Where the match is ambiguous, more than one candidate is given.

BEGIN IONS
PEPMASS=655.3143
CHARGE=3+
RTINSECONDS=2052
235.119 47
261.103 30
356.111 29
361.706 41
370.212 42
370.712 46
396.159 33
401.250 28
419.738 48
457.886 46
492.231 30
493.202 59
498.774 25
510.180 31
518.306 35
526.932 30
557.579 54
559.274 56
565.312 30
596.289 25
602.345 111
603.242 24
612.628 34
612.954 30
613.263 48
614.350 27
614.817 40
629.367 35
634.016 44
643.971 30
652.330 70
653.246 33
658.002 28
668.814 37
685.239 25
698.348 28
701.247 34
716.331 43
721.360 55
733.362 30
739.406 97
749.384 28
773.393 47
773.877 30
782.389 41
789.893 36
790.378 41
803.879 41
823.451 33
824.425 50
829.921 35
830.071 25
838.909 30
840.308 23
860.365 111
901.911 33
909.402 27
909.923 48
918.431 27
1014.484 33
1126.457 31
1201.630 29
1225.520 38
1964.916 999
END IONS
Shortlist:
1. GAC[Carbamidomethyl]PHC[Carbamidomethyl]N[Deamidated]GLGTVHEINVK (confidence 65%)
2. anything else (confidence 35%)
Explained peaks: {"a3": 261.103, "y6²⁺": 370.212, "y7²⁺": 419.738, "y9²⁺": 498.774, "y5": 602.345, "b12²⁺": 613.263, "y13²⁺": 721.360, "y6": 739.406, "y14²⁺": 789.893, "b17²⁺": 909.402, "y16-NH3²⁺": 909.923, "y16²⁺": 918.431, "b11": 1126.457, "b12": 1225.520}

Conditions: The material is from Flavobacterium johnsoniae. Recorded for this sample: medium: CYE medium. The protein sample was treated with trypsin for digestion. Data acquired on timsTOF Pro.